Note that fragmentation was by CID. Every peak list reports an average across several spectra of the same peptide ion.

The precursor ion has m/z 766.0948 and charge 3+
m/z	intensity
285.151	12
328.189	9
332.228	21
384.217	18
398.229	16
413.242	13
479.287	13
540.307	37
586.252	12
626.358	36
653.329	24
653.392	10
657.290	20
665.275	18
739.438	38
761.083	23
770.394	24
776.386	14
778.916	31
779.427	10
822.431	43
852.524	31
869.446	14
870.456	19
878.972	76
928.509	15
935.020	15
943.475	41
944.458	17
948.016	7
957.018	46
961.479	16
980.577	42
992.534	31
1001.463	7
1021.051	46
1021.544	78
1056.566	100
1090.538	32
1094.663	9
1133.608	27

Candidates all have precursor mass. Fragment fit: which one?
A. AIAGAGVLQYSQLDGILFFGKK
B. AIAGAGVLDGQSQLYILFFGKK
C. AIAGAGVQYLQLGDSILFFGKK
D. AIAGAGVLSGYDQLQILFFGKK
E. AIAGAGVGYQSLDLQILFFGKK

D (AIAGAGVLSGYDQLQILFFGKK). b and y ions matched to peaks: 15 for A, 15 for B, 13 for C, 17 for D and 14 for E.

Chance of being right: 99%
Interpreted peaks: {"285.151": "int. GAGV", "332.228": "y3", "384.217": "b5", "479.287": "y4", "540.307": "b7", "626.358": "y5", "653.392": "b8", "739.438": "y6", "770.394": "y13-NH3++", "778.916": "y13++", "779.427": "b10-H2O", "822.431": "y14++", "852.524": "y7", "870.456": "y15-NH3++", "878.972": "y15++", "928.509": "y16++", "948.016": "y17-H2O++", "957.018": "y17++", "980.577": "y8", "992.534": "y18++", "1021.051": "y19++", "1021.544": "y19++ iso1", "1056.566": "y20++"}